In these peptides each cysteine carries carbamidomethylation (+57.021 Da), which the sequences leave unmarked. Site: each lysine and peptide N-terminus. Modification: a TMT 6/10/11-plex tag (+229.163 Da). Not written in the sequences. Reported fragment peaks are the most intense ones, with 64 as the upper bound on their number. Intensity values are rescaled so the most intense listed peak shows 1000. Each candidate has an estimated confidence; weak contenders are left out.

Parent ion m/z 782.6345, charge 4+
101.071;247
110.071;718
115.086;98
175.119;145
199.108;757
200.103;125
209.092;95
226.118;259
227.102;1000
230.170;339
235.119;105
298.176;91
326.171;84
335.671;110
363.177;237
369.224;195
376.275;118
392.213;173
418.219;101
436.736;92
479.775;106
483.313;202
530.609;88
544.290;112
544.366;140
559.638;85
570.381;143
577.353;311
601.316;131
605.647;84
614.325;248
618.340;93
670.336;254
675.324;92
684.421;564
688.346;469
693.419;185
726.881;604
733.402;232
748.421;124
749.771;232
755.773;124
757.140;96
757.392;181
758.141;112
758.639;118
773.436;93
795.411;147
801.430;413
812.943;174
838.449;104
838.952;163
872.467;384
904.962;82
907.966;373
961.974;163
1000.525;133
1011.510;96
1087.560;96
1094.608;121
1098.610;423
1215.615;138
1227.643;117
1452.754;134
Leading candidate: GEQGSLAQSQPQHPQPGDKNS[Phospho]WGR
Est. probability: 0.99
Close rivals: none found
Mods: phosphorylation on S21
Theoretical neutral mass: 3126.5038 Da
Precursor mass error: +1.6 ppm
Intensity explained: 43%
Bonds covered: 10 of 23
Protein: Insulin receptor substrate 2 (Irs2, F1MAL5)
Location: 1252-1275
Protein's organism: Rattus norvegicus
Measured neutral mass: 3126.509 Da
Order not fixed by the main ion series: G1-Q3, P11-S21, W22-G23
Identified fragments: {"y1": 175.12, "y3": 418.22, "b3": 544.29, "b4": 601.32, "b5": 688.35, "b6": 801.43, "b7": 872.47, "b8": 1000.53, "b9": 1087.56, "b10": 1215.62, "y6-98(2+)": 479.78, "y9-98": 1227.64, "y9-98(2+)": 614.33, "y11-98": 1452.75, "y11-98(2+)": 726.88, "y12-98(2+)": 795.41, "y14-98(2+)": 907.97, "b5-18": 670.34, "a6": 773.44, "p-98(4+)": 758.14, "internal PQH": 363.18, "immonium Q": 101.07, "immonium H": 110.07, "whole tag": 230.17}

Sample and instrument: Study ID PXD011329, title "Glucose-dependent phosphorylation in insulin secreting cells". The sample was obtained from Rattus norvegicus. Sample details: strain: INS-1E; material: cell lysate; medium: Krebs-Ringer bicarbonate HEPES buffer; extract: TiO2 phosphopeptide-enriched; multiplexed conditions: high glucose 16.7 mM and low glucose 2.5 mM at 5, 30 and 60 min. The digest was prepared with trypsin. Instrument = LTQ Orbitrap Elite.